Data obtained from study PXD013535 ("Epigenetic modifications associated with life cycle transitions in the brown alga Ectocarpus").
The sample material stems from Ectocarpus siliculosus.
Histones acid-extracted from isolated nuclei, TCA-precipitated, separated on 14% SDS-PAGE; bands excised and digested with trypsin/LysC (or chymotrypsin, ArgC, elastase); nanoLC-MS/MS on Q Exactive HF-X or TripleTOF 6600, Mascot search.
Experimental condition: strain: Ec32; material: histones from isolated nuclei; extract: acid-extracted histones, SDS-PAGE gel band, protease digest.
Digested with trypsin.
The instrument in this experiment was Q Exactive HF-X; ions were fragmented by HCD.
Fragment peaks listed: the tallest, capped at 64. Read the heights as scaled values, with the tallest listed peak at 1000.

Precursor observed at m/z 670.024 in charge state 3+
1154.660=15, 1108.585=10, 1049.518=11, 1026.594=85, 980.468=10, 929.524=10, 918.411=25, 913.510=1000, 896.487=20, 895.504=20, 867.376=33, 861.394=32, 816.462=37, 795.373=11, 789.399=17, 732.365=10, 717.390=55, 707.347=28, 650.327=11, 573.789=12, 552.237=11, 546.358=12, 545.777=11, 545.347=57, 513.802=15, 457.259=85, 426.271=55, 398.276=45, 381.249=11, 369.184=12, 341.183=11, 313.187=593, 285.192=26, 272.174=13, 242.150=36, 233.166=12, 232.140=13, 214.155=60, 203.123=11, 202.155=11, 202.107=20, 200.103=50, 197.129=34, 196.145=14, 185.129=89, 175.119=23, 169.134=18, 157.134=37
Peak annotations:
175.119  y1 +R
272.174  y2 +P
650.327  y6
707.347  y7 +G
867.376  y8 +C[Carbamidomethyl]
980.468  y9 +I
185.129  b2 +LA
242.150  b3 +G
929.524  b9
157.134  a2
214.155  a3
Suggested sequence: LAGLFKPAMVIC[Carbamidomethyl]GGSAYPR
How sure: probable, 90%
Matched intensity: 12%; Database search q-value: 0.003; Protein: Serine hydroxymethyltransferase (SHMT2, D8LFD6)
Likely interfering peptide: IAQIPVGDSLLGR (2+, m/z 669.89): y2 232.140, b3 313.187, b4 426.271, y7 717.390, y8 816.462, y9 913.510, y10 1026.594, y11 1154.660